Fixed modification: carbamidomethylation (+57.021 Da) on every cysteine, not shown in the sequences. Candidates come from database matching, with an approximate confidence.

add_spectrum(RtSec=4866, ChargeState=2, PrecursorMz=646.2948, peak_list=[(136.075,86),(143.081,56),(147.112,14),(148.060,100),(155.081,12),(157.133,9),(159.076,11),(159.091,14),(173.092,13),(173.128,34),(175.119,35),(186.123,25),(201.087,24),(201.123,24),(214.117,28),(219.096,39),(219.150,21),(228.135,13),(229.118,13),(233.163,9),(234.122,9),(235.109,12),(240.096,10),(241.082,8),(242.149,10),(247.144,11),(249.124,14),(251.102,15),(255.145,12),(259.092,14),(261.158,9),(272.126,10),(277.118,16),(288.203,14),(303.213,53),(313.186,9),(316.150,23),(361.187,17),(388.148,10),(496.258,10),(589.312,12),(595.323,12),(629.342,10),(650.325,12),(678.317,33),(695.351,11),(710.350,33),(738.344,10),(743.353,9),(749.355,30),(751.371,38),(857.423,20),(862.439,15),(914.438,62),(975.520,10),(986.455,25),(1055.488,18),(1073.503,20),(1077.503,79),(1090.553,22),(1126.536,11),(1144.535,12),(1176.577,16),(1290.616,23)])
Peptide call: KFGYVDFESAE
Assignment confidence: near certain, 99%
Formula: C60H82N12O20; Calculated monoisotopic mass: 1290.5768 Da; Precursor error: -1.4 ppm; Explained intensity: 29%; Bonds covered: 7 of 10; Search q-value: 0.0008; Observed mass: 1290.575 Da; Order not shown by the fragments: K1-Y4
Peak identities:
136.08: imm(Y)
148.06: y1
201.09: y2-H2O
219.10: y2
496.26: b4
595.32: b5
710.35: b6
857.42: b7
986.46: b8
1055.49: b9-H2O
1073.50: b9
1126.54: b10-H2O
1144.54: b10

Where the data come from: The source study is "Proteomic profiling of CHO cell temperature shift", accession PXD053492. The sample is from Cricetulus griseus. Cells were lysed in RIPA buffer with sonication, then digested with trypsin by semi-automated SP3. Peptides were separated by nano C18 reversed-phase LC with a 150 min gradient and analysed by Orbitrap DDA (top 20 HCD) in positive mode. Sample details: strain: CHO-K1 (monoclonal antibody producing); material: cells; medium: SFM-II; treatment: temperature shift to 31 °C. The protein sample was treated with trypsin for digestion. Which instrument and fragmentation? Orbitrap Eclipse and HCD.